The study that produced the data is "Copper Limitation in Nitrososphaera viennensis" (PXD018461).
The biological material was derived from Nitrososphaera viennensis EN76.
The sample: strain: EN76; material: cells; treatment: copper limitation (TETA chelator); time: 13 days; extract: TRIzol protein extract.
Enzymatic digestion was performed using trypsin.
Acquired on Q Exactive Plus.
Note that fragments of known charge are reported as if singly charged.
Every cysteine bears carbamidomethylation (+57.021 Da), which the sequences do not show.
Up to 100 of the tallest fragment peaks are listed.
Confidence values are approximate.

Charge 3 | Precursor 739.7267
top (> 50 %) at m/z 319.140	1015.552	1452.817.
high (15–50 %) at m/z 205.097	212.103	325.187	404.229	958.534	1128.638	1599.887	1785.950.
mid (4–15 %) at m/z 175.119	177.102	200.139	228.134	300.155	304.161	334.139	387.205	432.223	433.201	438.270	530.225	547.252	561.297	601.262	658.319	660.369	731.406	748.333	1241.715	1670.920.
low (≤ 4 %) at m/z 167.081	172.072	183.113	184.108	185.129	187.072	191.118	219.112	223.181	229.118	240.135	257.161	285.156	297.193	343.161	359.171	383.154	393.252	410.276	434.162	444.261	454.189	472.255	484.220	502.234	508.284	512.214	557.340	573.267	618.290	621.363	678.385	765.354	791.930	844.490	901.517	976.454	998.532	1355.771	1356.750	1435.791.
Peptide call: FGNIDAFPNLLGGGLAVKEER
Match probability: 99%
Mods: none
Molecular formula: C100H157N27O30
Share of listed intensity explained: 93%
Bonds covered: 19 of 20
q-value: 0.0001
Protein: Heat shock protein Hsp20 (hsp20-4, A0A060HNB5)
Taxon: Nitrososphaera viennensis
Measured neutral mass: 2216.158 Da
Residues whose order the peaks leave open: F1-G2
Fragment ions:
y1 +R	175.12
y2 +E	304.16
y3 +E	433.20
y4 +K	561.30
y5 +V	660.37
y6 +A	731.41
y7 +L	844.49
y8 +G	901.52
y9 +G	958.53
y10 +G	1015.55
y10++	508.28
y11 +L	1128.64
y12 +L	1241.72
y12++	621.36
y13 +N	1355.77
y13++	678.39
y14 +P	1452.82
y15 +F	1599.89
y16 +A	1670.92
y17 +D	1785.95
b2 +FG	205.10
b3 +N	319.14
b4 +I	432.22
b5 +D	547.25
b6 +A	618.29
b7 +F	765.35
b9 +PN	976.45
y10-NH3	998.53
y14-NH3	1435.79
y15-NH3++	791.93
b5-NH3	530.23
b6-NH3	601.26
b7-NH3	748.33
a2	177.10
a4	404.23
int(GN)	172.07
int(PN-CO)	184.11
int(LA)	185.13
int(DA)	187.07
int(AF-CO)	191.12
int(NI-CO)	200.14
int(PN)	212.10
int(AF)	219.11
int(NI)	228.13
int(ID)	229.12
int(GNI)	285.16
int(IDA)	300.16
int(PNL)	325.19
int(DAF)	334.14
int(NID)	343.16
int(FPN)	359.17
int(PNLL)	438.27
int(FPNL)	472.26